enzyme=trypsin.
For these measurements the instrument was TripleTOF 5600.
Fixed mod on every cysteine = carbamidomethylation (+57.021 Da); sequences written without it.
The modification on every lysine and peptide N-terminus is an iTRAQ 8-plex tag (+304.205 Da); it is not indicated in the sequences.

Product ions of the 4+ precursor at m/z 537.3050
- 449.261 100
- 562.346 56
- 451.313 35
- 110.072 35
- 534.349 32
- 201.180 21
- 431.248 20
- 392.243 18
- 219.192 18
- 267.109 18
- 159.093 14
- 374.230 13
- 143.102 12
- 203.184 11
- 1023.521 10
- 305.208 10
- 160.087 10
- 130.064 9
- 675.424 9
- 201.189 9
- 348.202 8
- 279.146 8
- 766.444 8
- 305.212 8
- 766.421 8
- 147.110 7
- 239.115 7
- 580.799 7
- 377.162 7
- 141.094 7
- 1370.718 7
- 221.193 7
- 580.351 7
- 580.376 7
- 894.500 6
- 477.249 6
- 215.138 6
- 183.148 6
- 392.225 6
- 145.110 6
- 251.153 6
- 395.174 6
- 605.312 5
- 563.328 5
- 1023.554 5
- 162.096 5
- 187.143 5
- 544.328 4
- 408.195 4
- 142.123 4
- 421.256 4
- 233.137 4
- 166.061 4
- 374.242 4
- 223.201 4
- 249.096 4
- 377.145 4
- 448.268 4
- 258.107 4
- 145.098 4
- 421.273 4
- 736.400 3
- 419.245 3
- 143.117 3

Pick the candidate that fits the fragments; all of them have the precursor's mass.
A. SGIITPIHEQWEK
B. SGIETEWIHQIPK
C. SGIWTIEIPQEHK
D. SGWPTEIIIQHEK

A; SGIITPIHEQWEK. Totals of matched b and y ions: 12 for A, 4 for B, 4 for C and 4 for D.

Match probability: 0.99
Identified fragments: 110.072 Imm-H | 159.093 Imm-W | 187.143 int IT-CO | 215.138 int IT | 258.107 int EQ | 305.212 intact tag | 348.202 int PIH | 392.243 b1 | 421.273 a2 | 431.248 b2-H2O | 449.261 b2 | 451.313 y1 | 534.349 a3 | 544.328 b3-H2O | 562.346 b3 | 563.328 y2-NH3 | 580.351 y2 | 580.799 y6++ | 675.424 b4 | 736.400 y9++ | 766.444 y3 | 894.500 y4 | 1023.554 y5 | 1370.718 y8